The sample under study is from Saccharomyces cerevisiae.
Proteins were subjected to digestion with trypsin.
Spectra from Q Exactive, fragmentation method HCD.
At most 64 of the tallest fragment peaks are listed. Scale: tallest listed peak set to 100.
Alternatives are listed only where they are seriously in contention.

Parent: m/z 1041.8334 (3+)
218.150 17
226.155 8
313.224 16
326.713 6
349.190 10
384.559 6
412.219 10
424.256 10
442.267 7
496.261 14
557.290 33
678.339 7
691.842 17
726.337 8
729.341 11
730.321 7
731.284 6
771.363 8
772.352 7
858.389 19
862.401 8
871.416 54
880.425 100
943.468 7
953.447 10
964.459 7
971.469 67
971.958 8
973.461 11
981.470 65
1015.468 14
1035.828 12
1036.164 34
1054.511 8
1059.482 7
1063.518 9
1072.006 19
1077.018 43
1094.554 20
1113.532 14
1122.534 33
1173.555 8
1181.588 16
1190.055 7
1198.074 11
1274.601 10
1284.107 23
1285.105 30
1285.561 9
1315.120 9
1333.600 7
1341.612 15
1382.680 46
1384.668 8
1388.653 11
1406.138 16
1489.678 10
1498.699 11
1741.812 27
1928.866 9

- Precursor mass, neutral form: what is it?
  Mass (neutral) 3122.478 Da, computed as (m/z − 1.00728) × 3.

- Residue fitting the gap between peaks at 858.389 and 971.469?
  The spacing of 113.080 matches leucine or isoleucine (L/I), whose residue mass is 113.084.

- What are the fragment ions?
  * 880.425 = y8
* 971.469 = b9
* 981.470 = y9
* 871.416 = b16 2+
* 1382.680 = b13
* 1077.018 = y20 2+
* 1036.164 = prec-NH3 3+
* 557.290 = b5
* 1122.534 = b21 2+
* 1741.812 = b16
* 1284.107 = y24 2+
* 1094.554 = y10
* 858.389 = b8
* 1072.006 = b20 2+
* 218.150 = y2
* 691.842 = b13 2+
* 1406.138 = y26 2+
* 313.224 = b3
* 1181.588 = y11
* 1341.612 = y25 2+
* 1015.468 = b19 2+
* 1113.532 = b21-H2O 2+
* 496.261 = y4
* 1035.828 = prec-H2O 3+
* 729.341 = b7
* 1198.074 = y22 2+
* 1489.678 = y28-NH3 2+
* 349.190 = y3
* 953.447 = b9-H2O
* 424.256 = b4-H2O
* 412.219 = int(PKGE)
* 1063.518 = b20-NH3 2+
* 226.155 = int(PK)
* 971.958 = b18 2+
* 862.401 = y8-H2O
* 726.337 = y6
* 943.468 = a9
* 442.267 = b4

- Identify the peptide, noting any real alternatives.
  KAIEN[Deamidated]GDEIPKGEPFDSNSITPGTEFMAK [99%]